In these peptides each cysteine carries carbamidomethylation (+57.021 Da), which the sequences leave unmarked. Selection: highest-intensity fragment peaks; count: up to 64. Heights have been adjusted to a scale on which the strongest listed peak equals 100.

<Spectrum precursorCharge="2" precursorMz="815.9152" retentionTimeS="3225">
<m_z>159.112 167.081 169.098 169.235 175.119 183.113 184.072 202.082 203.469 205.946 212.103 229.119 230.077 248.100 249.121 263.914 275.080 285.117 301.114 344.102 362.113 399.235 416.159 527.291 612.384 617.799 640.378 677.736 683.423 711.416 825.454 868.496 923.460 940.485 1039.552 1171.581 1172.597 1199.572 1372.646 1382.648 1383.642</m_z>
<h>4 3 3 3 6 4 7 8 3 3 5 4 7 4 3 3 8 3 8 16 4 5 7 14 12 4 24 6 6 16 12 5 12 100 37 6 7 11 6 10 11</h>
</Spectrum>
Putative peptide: RLEQIANDVCNSVL
Confidence: almost certain, 99%
Molecular formula: C67H115N21O24S
Precursor mass error: +0.9 ppm
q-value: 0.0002
Protein's organism: Madurella mycetomatis
Precursor neutral mass: 1629.816 Da
Order not fixed by the main ion series: R1-E3, N11-L14
Interpreted peaks: internal-NS-H2O = 184.072, internal-NS = 202.082, internal-ND = 230.077, internal-CN = 275.080, internal-AND = 301.114, internal-CNS-H2O = 344.102, internal-CNS = 362.113, b3 = 399.235, b4 = 527.291, a5 = 612.384, b5 = 640.378, a6 = 683.423, b6 = 711.416, b7 = 825.454, b8-NH3 = 923.460, b8 = 940.485, b9 = 1039.552, a10 = 1171.581, b10 = 1199.572, b12-H2O = 1382.648, b12-NH3 = 1383.642

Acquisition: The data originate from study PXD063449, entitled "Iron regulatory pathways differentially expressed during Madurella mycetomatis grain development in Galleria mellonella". The sample analysed here came from Madurella mycetomatis. Sample details: strain: MM55; material: mycelia; treatment: iron limitation; time: 7 days; medium: iron-deplete yeast nitrogen base with glucose and glutamine, pH 6.5; extract: SDS lysate, FASP tryptic digest. The protease here was trypsin. Instrument = Q Exactive; fragmentation = HCD.